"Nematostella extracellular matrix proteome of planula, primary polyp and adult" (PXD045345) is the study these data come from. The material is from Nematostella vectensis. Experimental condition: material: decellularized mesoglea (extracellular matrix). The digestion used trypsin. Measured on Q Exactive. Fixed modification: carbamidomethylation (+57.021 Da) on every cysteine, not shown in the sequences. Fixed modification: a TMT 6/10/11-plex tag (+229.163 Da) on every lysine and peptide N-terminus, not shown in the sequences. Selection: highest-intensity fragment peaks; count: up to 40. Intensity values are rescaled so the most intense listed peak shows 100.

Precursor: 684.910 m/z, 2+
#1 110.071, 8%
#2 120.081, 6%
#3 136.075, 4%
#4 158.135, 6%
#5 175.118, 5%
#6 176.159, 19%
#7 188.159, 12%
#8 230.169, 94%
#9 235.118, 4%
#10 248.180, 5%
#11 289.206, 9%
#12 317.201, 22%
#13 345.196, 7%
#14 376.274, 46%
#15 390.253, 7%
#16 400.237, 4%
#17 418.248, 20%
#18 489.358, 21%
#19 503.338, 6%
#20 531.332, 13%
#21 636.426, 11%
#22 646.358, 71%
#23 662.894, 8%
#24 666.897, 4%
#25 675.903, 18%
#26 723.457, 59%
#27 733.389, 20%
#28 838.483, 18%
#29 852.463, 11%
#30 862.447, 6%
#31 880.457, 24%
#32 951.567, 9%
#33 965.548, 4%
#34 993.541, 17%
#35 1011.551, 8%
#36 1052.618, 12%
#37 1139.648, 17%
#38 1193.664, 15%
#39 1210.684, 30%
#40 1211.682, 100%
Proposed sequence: STLDSFLK
Probability: 0.99
Could also be: n/a
Chemical formula: C57[13C]8H107N11[15N]2O18
Calculated monoisotopic mass: 1367.8066 Da
Organism: Nematostella vectensis
Observed mass: 1367.805 Da
Order not fixed by the main ion series: none
Explained peaks:
immonium F 120.081
intact tag 230.169
a1 289.206
b1 317.201
y1 376.274
a2 390.253
b2-H2O 400.237
b2 418.248
y2 489.358
a3 503.338
b3 531.332
y3 636.426
b4 646.358
prec-H2O 2+ 675.903
y4 723.457
b5 733.389
y5 838.483
a6 852.463
b6-H2O 862.447
b6 880.457
y6 951.567
a7 965.548
b7 993.541
y7 1052.618